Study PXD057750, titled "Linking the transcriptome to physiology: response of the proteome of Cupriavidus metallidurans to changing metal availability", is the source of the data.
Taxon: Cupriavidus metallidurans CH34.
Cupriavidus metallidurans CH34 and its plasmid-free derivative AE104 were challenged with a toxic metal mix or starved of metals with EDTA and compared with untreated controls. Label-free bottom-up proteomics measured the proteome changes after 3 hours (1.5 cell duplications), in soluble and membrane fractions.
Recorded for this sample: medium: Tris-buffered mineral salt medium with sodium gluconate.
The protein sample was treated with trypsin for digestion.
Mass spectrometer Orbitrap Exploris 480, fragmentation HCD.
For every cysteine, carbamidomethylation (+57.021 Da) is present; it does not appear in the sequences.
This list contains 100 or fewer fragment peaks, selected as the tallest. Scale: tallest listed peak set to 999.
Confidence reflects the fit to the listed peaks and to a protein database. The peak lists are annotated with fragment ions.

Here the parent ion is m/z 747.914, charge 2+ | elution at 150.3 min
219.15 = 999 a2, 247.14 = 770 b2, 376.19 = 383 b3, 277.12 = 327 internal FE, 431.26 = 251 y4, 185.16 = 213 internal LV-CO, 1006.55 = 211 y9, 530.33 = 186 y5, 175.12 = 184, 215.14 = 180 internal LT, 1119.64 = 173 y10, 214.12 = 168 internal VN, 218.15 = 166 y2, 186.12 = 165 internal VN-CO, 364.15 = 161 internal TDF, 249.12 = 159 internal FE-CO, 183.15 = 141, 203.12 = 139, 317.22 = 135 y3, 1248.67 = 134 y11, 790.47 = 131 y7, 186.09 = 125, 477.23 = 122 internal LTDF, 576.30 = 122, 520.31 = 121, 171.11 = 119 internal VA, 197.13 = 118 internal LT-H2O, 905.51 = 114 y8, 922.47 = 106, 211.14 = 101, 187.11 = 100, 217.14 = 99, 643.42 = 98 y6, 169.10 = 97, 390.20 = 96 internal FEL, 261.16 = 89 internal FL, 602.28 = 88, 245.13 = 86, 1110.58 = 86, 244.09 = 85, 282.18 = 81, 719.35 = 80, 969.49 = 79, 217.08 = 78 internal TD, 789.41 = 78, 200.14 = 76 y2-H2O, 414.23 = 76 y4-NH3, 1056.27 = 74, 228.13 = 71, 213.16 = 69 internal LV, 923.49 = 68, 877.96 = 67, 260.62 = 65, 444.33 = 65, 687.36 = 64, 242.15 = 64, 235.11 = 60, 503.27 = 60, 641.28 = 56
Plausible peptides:
* VFELTDFLVNVAK (99%)
Modifications: none; Elemental formula: C71H111N15O20; Calculated monoisotopic mass: 1493.8130 Da; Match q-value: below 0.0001; From protein: Hydroxyacid oxidoreductase (Fe-S centre) (ykgE, Q1LP34); Residues: 108-120; Neutral mass: 1493.813 Da